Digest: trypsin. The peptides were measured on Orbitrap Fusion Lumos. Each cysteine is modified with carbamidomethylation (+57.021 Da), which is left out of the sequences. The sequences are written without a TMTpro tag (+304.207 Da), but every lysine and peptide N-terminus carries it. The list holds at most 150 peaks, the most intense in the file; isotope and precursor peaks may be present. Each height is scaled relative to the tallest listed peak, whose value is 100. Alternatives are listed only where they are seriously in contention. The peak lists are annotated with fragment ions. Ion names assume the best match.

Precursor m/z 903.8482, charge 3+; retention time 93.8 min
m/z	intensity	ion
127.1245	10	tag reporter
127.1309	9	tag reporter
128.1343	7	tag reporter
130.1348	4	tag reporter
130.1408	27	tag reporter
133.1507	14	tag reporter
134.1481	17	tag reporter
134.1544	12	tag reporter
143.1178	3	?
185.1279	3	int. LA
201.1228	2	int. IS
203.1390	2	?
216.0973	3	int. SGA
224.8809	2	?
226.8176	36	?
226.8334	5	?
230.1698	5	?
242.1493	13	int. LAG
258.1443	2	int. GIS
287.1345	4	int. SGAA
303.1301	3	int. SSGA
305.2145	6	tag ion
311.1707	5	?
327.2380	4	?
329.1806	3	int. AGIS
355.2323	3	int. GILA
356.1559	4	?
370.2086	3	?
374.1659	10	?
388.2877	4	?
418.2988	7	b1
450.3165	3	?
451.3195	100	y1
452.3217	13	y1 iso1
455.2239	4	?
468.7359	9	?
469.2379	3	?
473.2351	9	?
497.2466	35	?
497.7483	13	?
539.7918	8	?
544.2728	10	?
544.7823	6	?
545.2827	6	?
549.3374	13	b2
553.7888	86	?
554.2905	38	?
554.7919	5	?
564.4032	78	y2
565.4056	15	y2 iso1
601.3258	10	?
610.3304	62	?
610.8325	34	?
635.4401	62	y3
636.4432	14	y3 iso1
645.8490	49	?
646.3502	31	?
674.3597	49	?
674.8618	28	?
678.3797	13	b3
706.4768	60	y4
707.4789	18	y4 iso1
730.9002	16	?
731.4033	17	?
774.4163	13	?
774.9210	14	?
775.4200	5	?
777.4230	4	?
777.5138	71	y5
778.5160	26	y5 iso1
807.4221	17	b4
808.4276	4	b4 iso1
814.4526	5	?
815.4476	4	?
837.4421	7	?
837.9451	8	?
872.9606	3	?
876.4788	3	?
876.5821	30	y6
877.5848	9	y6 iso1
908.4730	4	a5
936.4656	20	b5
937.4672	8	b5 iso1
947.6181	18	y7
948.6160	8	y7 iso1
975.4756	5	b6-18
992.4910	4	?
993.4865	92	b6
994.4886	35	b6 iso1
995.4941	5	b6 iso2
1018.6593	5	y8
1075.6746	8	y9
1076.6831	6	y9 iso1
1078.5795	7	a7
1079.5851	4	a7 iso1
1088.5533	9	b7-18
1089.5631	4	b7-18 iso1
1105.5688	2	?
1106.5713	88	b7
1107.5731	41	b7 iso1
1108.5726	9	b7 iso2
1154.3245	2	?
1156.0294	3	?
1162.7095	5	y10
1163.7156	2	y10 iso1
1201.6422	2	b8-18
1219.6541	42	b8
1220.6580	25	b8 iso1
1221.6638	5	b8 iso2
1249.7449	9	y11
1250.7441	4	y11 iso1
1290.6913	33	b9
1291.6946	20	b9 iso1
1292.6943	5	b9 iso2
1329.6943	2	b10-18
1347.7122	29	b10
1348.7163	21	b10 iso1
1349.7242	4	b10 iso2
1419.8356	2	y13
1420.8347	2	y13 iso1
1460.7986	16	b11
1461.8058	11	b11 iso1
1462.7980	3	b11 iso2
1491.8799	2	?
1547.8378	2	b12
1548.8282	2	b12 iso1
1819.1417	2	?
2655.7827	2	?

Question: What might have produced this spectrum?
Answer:
#1 LMEEEGILAGISSGAAVAAALK	99%

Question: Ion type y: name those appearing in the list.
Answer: y1, y2, y3, y4, y5, y6, y7, y8, y9, y10, y11 and y13.

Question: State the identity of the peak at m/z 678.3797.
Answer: Peak at m/z 678.3797, assigned b3: the first 3 residues (LME), charge 1+.

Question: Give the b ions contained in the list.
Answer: b1, b2, b3, b4, b5, b6, b7, b8, b9, b10, b11 and b12.